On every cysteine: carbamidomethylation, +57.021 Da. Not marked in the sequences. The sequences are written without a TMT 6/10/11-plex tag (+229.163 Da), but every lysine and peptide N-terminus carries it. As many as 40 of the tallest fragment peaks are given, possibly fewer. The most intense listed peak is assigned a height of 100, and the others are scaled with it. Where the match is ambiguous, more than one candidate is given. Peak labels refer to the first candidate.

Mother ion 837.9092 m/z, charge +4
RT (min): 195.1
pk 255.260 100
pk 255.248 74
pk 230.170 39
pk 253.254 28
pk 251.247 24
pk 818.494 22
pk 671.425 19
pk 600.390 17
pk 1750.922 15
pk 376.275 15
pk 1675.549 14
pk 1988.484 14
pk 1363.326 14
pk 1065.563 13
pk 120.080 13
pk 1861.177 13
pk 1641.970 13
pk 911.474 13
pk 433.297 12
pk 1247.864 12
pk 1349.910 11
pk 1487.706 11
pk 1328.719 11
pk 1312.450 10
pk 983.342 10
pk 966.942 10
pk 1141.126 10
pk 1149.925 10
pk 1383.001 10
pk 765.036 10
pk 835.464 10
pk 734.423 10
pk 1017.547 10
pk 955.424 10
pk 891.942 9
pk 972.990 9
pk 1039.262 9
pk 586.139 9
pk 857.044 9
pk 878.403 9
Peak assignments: 120.08 is Imm-F | 230.17 is intact tag | 376.28 is y1 | 433.30 is y2 | 600.39 is b4 | 671.43 is b5 | 734.42 is y5 | 818.49 is b6 | 835.46 is y6 | 878.40 is y14(2+) | 1065.56 is y8
Peptide: GILSAFQNSMDSLDMDTEVTETDVSGK (prob. 90%)
Modifications: only the fixed ones
Molecular formula: C135[13C]8H232N32[15N]2O53S2
Precursor mass error: -2.3 ppm
Source protein: Vitellogenin domain-containing protein (MGAL_10B068583, A0A8B6DJL7)
Residues: 23-49
Organism: Mytilus galloprovincialis

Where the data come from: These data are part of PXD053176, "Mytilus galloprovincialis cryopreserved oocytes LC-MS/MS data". The sample comes from Mytilus galloprovincialis. Conditions of this sample: material: oocytes; multiplexed conditions: seawater control, DMSO 1.5 M, ethylene glycol 1.5 M, each cryoprotectant with flash freezing or monitored slow freezing; fraction: 5. For digestion, trypsin was used. Spectra from LTQ Orbitrap Elite.